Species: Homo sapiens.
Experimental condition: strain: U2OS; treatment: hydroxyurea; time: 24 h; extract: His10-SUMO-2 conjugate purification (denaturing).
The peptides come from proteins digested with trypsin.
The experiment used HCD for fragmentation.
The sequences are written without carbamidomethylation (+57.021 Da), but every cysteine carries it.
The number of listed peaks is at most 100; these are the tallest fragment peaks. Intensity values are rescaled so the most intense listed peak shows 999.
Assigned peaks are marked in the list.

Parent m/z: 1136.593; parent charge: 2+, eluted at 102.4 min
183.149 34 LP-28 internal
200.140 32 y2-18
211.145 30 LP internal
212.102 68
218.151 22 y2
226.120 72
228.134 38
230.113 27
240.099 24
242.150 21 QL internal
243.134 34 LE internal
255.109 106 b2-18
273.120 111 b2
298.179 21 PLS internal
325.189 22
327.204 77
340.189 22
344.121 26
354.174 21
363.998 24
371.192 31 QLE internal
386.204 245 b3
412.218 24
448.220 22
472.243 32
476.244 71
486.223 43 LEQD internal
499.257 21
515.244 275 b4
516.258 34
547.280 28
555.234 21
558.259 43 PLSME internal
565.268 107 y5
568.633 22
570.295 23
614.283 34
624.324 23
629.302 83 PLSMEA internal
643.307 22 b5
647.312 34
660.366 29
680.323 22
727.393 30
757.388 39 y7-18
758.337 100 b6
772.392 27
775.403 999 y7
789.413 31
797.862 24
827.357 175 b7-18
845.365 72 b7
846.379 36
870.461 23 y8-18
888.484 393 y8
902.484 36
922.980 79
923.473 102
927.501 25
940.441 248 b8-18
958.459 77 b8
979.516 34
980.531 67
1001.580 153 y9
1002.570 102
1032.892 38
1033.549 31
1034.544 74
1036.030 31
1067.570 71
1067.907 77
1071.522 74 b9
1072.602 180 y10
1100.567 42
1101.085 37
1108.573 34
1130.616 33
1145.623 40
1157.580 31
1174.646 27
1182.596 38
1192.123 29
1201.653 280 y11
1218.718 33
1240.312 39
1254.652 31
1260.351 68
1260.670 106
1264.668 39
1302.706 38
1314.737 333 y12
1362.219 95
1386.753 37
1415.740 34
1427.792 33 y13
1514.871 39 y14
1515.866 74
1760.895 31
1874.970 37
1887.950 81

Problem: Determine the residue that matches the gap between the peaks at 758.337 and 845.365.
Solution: Here the gap is 87.028, a match for serine (S) with its residue mass of 87.032.

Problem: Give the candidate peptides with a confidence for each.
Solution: (+43.01)-TQLEQDSIIEALLPLSMEAK (prob. 99%)

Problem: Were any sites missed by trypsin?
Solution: No site was missed.

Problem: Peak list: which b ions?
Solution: b2, b3, b4, b5, b6, b7, b8 and b9.

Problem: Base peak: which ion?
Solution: The ion at m/z 775.403 is y7, corresponding to the last 7 residues (PLSMEAK), charge 1+.